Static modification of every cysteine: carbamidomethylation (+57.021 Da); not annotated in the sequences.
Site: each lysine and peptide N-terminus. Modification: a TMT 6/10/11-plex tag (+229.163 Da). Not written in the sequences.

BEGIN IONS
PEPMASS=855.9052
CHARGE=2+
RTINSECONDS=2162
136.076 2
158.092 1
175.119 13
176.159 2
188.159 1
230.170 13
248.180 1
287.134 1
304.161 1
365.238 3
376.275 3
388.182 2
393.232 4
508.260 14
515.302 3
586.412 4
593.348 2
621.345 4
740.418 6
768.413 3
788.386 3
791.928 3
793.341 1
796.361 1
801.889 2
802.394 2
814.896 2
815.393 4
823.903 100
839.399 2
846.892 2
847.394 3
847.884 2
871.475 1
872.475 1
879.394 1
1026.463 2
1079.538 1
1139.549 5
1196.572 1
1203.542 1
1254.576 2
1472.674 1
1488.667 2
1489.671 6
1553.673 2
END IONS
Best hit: YDIFM[Oxidation]NNYTER
Confidence: confident, 99%
Lower-ranked matches: -
PTMs: oxidation on M5
Chemical formula: C73[13C]4H112N17[15N]O24S
Precursor error: +2.1 ppm
Matched intensity: 80%
Precursor neutral mass: 1709.796 Da
Peak identities: 136.08 = imm. Y; 158.09 = y1-NH3; 175.12 = y1; 230.17 = whole tag; 287.13 = y2-NH3; 304.16 = y2; 365.24 = a1; 388.18 = y3-NH3; 393.23 = b1; 508.26 = b2; 593.35 = a3; 621.35 = b3; 740.42 = a4; 768.41 = b4; 796.36 = y6; 823.90 = prec-CH4SO++; 846.89 = prec-H2O++; 847.39 = prec-NH3++; 879.39 = y7-CH4SO; 1026.46 = y8-CH4SO; 1079.54 = b7-CH4SO; 1139.55 = y9-CH4SO; 1203.54 = y9; 1254.58 = y10-CH4SO

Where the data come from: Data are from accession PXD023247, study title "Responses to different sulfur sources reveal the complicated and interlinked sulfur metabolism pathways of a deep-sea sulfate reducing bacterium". Sample from Oceanidesulfovibrio marinus. Conditions of this sample: run type: fraction series; strain: CS1; material: cells. Proteins were cut into peptides with trypsin. Which instrument and fragmentation? Q Exactive Plus and HCD.